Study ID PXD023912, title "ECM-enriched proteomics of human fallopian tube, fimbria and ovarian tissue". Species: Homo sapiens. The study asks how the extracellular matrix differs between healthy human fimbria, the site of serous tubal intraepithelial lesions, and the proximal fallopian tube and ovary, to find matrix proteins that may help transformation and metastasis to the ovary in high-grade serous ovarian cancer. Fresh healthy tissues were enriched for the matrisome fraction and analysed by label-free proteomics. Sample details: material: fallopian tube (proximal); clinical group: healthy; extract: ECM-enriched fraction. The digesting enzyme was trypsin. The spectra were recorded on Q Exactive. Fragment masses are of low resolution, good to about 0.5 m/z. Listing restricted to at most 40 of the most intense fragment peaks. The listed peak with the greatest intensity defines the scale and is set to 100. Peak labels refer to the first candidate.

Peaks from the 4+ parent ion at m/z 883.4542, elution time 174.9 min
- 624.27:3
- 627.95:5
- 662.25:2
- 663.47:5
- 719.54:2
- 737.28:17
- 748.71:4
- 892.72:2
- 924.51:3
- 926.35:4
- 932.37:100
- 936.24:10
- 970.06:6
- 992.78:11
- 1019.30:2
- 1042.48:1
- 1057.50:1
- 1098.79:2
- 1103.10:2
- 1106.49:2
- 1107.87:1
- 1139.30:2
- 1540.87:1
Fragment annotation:
y12^2+: 627.95
y13^2+: 663.47
y15^2+: 748.71
y18^2+: 936.24
y19^2+: 992.78
y19^3+: 662.25
y27^3+: 932.37
y28^3+: 970.06
b5: 624.27
b6: 737.28
y9-H2O: 924.51
Interpretation: DVFDFIPGSDQLNVISC(+57.02)QGLAPSQGRP(+15.99)GLSLVK 70%; or another sequence or form 30%
Neutral mass: 3529.788 Da